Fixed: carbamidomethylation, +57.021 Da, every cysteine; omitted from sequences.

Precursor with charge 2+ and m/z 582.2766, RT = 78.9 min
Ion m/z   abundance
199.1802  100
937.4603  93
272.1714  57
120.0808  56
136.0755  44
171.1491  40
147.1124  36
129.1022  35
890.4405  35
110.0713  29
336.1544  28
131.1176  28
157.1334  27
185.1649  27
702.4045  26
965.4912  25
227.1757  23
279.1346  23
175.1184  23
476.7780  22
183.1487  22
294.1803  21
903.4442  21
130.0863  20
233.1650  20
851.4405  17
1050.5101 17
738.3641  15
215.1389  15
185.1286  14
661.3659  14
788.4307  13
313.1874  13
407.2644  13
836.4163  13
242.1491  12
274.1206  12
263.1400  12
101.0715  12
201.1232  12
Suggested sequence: LCNDFELPR
Estimated confidence: almost certain
Other contenders: none
Theoretical neutral mass: 1162.5441 Da | Mass error: -4.7 ppm | Matched intensity: 18% | Bonds covered: 4 of 8 | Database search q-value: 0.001 | Residues whose order the peaks leave open: L1-C2, N3-D4, F5-L7
Annotated peaks:
| m/z | ion |
|---|---|
| 120.0808 | imm(F) |
| 175.1184 | y1+ |
| 272.1714 | y2+ |
| 274.1206 | b2+ |
| 661.3659 | y5+ |
| 890.4405 | y7+ |

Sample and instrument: Proteins were subjected to digestion with trypsin. Ions fragmented via HCD.